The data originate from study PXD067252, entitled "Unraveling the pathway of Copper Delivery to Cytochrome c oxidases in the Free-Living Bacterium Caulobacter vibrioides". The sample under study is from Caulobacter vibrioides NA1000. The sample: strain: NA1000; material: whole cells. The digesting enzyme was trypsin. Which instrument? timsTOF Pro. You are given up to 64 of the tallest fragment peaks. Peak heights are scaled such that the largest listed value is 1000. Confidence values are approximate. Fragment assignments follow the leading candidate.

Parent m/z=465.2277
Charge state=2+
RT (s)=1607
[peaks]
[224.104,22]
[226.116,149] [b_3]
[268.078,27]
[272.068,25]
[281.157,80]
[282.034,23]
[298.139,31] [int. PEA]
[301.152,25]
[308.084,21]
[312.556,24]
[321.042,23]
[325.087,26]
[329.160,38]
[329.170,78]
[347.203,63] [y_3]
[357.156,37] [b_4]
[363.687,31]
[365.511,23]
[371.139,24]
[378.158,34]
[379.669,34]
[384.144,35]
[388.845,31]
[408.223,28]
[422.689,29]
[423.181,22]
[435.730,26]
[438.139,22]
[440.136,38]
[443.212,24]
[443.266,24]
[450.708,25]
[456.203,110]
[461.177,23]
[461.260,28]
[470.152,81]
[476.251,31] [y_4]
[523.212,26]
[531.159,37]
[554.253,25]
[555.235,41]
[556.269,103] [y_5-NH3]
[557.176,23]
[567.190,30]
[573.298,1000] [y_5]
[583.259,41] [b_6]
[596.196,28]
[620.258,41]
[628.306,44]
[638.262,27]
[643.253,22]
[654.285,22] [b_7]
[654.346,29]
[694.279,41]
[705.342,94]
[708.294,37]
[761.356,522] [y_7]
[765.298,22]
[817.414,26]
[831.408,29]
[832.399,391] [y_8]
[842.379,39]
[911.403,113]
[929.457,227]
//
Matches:
- PAGMPEATR (very strong)
Modified residues: none; Elemental formula: C38H64N12O13S; Theoretical neutral mass: 928.4437 Da; Precursor mass error: -3.0 ppm; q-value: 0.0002; From protein: Conserved hypothetical cytosolic protein (CCNA_01109, A0A0H3C8N6); Residues: 211-219; Precursor neutral mass: 928.441 Da; Peptide ends: one end was not made by the enzyme; Order not fixed by the main ion series: T8-R9